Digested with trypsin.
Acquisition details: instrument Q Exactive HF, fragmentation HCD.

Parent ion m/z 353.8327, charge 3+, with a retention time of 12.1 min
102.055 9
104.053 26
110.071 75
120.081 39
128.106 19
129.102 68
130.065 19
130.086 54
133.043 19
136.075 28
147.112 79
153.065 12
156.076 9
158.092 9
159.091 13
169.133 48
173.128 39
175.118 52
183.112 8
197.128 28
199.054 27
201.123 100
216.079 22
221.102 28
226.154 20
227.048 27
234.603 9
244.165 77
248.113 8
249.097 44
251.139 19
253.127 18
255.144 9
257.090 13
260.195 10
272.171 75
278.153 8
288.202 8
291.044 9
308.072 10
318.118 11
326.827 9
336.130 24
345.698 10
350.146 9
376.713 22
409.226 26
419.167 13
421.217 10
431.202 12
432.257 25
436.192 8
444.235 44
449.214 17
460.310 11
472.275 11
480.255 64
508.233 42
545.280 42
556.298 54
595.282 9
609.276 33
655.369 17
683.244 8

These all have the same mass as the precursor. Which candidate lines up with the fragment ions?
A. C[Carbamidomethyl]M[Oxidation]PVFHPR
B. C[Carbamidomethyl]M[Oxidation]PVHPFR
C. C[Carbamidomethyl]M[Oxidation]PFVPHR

Final answer: A, C[Carbamidomethyl]M[Oxidation]PVFHPR. The counts of b and y ions that match are 7 for A, 5 for B and 5 for C.

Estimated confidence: very strong
Identified fragments: 104.053 Imm-M, 110.071 Imm-H, 120.081 Imm-F, 133.043 a1, 158.092 y1-NH3, 175.118 y1, 255.144 y2-NH3, 272.171 y2, 308.072 b2, 376.713 y6(2+), 409.226 y3, 556.298 y4, 655.369 y5